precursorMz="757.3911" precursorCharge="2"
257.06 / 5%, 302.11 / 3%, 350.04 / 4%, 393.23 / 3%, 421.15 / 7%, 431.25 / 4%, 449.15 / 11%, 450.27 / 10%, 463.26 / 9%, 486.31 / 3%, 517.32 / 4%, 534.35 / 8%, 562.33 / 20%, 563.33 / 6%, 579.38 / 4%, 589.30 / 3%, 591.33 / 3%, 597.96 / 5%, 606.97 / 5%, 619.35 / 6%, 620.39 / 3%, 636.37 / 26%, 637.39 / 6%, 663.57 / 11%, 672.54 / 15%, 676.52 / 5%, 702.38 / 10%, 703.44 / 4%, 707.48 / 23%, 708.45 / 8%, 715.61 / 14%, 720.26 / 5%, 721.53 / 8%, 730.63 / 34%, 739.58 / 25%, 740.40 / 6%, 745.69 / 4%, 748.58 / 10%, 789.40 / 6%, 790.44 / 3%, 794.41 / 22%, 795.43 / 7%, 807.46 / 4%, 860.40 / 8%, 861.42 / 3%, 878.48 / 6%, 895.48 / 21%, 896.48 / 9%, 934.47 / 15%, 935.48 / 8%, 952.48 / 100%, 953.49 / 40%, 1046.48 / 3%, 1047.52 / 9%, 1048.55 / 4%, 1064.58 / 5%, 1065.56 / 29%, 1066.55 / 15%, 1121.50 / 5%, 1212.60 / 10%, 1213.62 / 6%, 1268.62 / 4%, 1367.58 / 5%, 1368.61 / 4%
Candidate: VAMFIGTSAGEGFVK (firm)
Molecular formula: C69H108N16O20S; Theoretical neutral mass: 1512.7647 Da; Backbone bonds with an ion: 13 of 14; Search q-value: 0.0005
Ion assignments:
b3+: 302.11
y3+: 393.23
a4+: 421.15
b4-H2O+: 431.25
b4+: 449.15
y4+: 450.27
a5+: 534.35
b5+: 562.33
b5+ isotope: 563.33
y5+: 579.38
a6+: 591.33
y12++: 606.97
y6+: 636.37
y6+ isotope: 637.39
y13-H2O++: 663.57
y13++: 672.54
b7-H2O+: 702.38
b7-H2O+ isotope: 703.44
y7+: 707.48
y7+ isotope: 708.45
b7+: 720.26
prec-H2O++: 748.58
b8-H2O+: 789.40
b8-H2O+ isotope: 790.44
y8+: 794.41
y8+ isotope: 795.43
b8+: 807.46
b9-H2O+: 860.40
y9+: 895.48
y9+ isotope: 896.48
y10-H2O+: 934.47
y10+: 952.48
y10+ isotope: 953.49
b11-H2O+: 1046.48
y11-H2O+: 1047.52
b11+: 1064.58
y11+: 1065.56
y11+ isotope: 1066.55
b12+: 1121.50
y12+: 1212.60
y12+ isotope: 1213.62
b13+: 1268.62
b14+: 1367.58
b14+ isotope: 1368.61

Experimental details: Protein cleavage by trypsin. Fragmentation was carried out by CID, with LTQ Orbitrap Velos as the instrument. Expect fragment mass errors of up to 0.5 m/z.